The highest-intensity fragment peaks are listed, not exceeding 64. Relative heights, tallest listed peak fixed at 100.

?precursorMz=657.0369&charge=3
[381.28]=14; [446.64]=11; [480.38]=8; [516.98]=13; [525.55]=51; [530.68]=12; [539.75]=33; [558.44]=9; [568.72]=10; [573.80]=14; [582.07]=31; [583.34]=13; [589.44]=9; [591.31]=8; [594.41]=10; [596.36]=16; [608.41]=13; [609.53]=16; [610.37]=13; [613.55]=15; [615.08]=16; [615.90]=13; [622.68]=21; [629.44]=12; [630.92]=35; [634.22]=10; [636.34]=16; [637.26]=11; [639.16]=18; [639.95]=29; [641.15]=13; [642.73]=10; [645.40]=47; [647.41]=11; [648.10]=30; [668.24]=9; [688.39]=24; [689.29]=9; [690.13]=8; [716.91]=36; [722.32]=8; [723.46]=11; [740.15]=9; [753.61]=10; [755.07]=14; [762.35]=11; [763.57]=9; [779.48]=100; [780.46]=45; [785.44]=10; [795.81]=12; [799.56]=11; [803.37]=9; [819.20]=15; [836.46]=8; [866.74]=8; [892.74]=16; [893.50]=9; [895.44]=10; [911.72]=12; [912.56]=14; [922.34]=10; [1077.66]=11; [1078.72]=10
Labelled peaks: 779.48 [y(7)] | 780.46 [y(7) M+1] | 539.75 [b(9)++] | 609.53 [y(5)] | 892.74 [y(8)] | 819.20 [y(14)++] | 381.28 [y(3)] | 911.72 [y(16)++] | 762.35 [y(13)++] | 1077.66 [b(9)] | 594.41 [b(5)] | 722.32 [y(6)] | 480.38 [y(4)] | 836.46 [b(7)]
Top candidate: FGQNFLEKLIGIEVPHK (firm, 99%)
Modified residues: none; Share of listed intensity explained: 28%; From protein: Sarcalumenin (Srl, Q7TQ48); Protein positions: 164-180; Measured neutral mass: 1968.089 Da; Stretches of unproven order: G2-Q3, L6-E7, K8-L9, P15-K17

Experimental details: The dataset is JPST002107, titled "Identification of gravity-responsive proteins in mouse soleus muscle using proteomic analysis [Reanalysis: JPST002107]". Origin (species): Mus musculus. The sample was digested using trypsin. Instrument and fragmentation method: LTQ Orbitrap Elite, CID. MS2 resolution: low (0.5 m/z tolerance).